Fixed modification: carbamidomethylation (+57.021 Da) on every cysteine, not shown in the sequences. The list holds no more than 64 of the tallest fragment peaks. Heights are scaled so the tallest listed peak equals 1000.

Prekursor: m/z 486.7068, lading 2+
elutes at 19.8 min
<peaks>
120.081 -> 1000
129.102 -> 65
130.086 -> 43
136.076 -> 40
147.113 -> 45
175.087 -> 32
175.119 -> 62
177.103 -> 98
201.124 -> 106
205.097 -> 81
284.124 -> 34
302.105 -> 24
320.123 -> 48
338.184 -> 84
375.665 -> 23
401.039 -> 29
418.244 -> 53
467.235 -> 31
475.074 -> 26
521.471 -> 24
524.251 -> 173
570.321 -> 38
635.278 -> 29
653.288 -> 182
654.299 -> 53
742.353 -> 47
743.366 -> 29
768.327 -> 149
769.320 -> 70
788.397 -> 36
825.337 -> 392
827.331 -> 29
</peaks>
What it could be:
1) FGDEGEYR [very strong, 99%]
PTMs: none
Chemical formula: C42H57N11O16
Calculated monoisotopic mass: 971.3985 Da
Protein: Trehalose-6-phosphate hydrolase (treC, P28904)
Location: 333-340
Protein's organism: Escherichia coli
Measured neutral mass: 971.399 Da
Order not shown by the fragments: G5-E6
Matched peaks: y1 175.119, y2 338.184, y4 524.251, y5 653.288, y6 768.327, y7 825.337, b2 205.097, b3 320.123, y5-H2O 635.278, a2 177.103, imm F 120.081, imm Y 136.076

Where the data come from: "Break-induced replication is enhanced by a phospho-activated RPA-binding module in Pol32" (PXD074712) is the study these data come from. Organisms in this study: Escherichia coli and Saccharomyces cerevisiae. Recorded for this sample: material: recombinant Trx-Pol32 RBM (aa 248-264) fusion protein expressed in E. coli; treatment: in vitro kinase reaction with TAP-tagged Cdc5. Enzyme: trypsin. MS instrument: Orbitrap Exploris 480 | fragmentation: HCD.